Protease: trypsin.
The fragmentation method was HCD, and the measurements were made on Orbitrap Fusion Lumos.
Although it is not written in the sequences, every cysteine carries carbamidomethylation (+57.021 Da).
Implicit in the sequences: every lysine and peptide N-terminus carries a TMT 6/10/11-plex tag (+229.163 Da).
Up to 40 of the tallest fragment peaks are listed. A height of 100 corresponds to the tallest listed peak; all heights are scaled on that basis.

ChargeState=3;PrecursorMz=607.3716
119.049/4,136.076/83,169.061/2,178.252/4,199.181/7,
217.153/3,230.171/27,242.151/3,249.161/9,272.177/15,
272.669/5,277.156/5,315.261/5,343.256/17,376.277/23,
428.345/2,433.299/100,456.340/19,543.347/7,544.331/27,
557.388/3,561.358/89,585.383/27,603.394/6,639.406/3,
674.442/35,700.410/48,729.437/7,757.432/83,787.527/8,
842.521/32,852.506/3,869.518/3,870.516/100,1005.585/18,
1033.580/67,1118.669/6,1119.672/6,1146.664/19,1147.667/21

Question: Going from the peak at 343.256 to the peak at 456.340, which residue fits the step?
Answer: They sit 113.084 apart, and that matches leucine or isoleucine (L/I) (residue mass 113.084).

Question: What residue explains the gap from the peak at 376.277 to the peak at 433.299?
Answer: A gap of 57.022 fits glycine (G), residue mass 57.021.

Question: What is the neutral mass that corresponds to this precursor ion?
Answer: Computed: 1819.093 Da. Method: (m/z − 1.00728) × 3.

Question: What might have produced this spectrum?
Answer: LIEN[+0.9840]GIYLIQGK
Probability: 0.99

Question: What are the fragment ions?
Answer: immonium Y (136.076); y2++ (217.153); tag ion (230.171); IQ internal (242.151); IY-CO internal (249.161); y3-NH3++ (272.669); IY internal (277.156); a1+ (315.261); b1+ (343.256); y1+ (376.277); a2+ (428.345); y2+ (433.299); b2+ (456.340); y3-H2O+ (543.347); y3-NH3+ (544.331); a3+ (557.388); y3+ (561.358); b3+ (585.383); y4+ (674.442); b4+ (700.410); a5+ (729.437); b5+ (757.432); y5+ (787.527); a6+ (842.521); b6-H2O+ (852.506); b6+ (870.516); a7+ (1005.585); b7+ (1033.580); a8+ (1118.669); a8+ M+1 (1119.672); b8+ (1146.664); b8+ M+1 (1147.667)

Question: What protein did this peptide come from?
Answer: Aconitate hydratase domain protein (Dhaf_1133, B8FZW9), residues 4 to 15.

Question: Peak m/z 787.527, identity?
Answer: The signal at m/z 787.527 is annotated y5+: the last 5 residues (LIQGK), charge 1+.